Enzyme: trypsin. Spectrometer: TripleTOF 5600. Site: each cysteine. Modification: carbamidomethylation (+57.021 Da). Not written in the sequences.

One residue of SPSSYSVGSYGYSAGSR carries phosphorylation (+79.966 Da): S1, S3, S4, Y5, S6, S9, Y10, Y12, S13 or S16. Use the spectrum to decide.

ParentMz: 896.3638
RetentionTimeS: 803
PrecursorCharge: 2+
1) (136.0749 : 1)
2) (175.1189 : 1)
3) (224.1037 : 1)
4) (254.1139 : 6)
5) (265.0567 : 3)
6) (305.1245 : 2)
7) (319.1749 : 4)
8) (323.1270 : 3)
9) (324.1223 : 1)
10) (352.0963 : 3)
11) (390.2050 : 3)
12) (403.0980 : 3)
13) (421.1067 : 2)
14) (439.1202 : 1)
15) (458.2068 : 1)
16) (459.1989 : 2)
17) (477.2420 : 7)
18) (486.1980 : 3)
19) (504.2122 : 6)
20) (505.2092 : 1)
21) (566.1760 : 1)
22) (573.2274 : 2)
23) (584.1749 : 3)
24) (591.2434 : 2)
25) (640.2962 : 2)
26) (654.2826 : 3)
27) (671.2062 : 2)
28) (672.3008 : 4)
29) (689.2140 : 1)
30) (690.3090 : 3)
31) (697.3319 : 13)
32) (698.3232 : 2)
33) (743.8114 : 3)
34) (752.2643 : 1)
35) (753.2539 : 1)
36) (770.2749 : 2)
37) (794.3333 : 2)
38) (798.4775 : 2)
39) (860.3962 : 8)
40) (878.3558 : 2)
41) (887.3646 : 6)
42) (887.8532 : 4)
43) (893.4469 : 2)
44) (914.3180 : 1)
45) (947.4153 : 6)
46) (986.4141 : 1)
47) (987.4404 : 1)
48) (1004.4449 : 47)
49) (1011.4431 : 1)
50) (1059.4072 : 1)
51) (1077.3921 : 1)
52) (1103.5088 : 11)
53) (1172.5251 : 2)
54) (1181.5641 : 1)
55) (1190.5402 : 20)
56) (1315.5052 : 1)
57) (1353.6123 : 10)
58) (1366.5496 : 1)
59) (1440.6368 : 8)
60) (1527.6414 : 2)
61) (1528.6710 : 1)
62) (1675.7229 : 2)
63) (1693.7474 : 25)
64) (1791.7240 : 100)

ion(s): b2 at 265.0567 and y15 at 1527.6414 | fits: S1 | does not fit: S3. Compatible with b2 at 265.0567, b3 at 352.0963 and y14 at 1440.6368: S1. Not compatible: S4. b2 at 265.0567, y13 at 1353.6123 and y14 at 1440.6368 can be matched with the modification on S1, but not with it on Y5. The location is S1: S[+79.9663]PSSYSVGSYGYSAGSR.

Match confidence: 95%
Explained peaks: 1791.7240 precursor, 1004.4449 y10, 1190.5402 y12, 697.3319 y7, 1103.5088 y11, 1353.6123 y13, 1440.6368 y14, 860.3962 y8, 477.2420 y5, 254.1139 b3-98, 887.3646 precursor-18^2, 947.4153 y9, 504.2122 b5-98, 319.1749 y3, 887.8532 precursor-17^2, 690.3090 b7-98, 265.0567 b2, 390.2050 y4, 584.1749 b5-18, 352.0963 b3, 640.2962 y6, 770.2749 b7-18, 1527.6414 y15, 591.2434 b6-98, 1172.5251 y12-18, 671.2062 b6-18, 421.1067 b4-18, 1077.3921 b10-18, 175.1189 y1, 689.2140 b6, 1315.5052 b12, 914.3180 b9-18, 439.1202 b4, 986.4141 y10-18, 136.0749 imm. Y